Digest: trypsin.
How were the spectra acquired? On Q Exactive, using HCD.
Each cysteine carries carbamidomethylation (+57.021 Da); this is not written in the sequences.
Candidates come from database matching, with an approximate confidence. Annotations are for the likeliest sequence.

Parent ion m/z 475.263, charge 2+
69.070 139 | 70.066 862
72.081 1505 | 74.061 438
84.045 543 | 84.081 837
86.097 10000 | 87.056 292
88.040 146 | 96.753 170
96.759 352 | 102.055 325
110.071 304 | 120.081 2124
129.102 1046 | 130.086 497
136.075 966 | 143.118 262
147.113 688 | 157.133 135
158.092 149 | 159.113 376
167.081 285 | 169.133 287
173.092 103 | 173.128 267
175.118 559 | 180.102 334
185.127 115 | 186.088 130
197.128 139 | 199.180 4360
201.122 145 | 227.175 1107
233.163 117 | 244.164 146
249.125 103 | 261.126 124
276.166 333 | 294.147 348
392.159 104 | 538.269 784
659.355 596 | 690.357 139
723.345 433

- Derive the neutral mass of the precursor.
  948.511 Da, found by subtracting 1.00728 from the m/z and multiplying the difference by 2.

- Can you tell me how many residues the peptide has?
  8 residues long.

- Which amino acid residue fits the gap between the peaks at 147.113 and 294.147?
  The residue mass of methionine (M) with oxidation is 147.035, which matches the gap of 147.034.

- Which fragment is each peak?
  70.066 [immonium P]; 84.081 [immonium K-NH3]; 86.097 [immonium L/I]; 87.056 [immonium N]; 120.081 [immonium F]; 129.102 [y1-H2O]; 130.086 [y1-NH3]; 147.113 [y1]; 157.133 [int. IA-CO]; 158.092 [int. AN-CO]; 185.127 [int. IA]; 186.088 [int. AN]; 199.180 [a2]; 227.175 [b2]; 261.126 [y4-NH3++]; 294.147 [y2]; 538.269 [y4]; 723.345 [y6]

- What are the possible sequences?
  LIANPFM[Oxidation]K (0.99)

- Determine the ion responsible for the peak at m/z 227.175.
  For m/z 227.175, the assignment is b2: the first 2 residues (LI), charge 1+.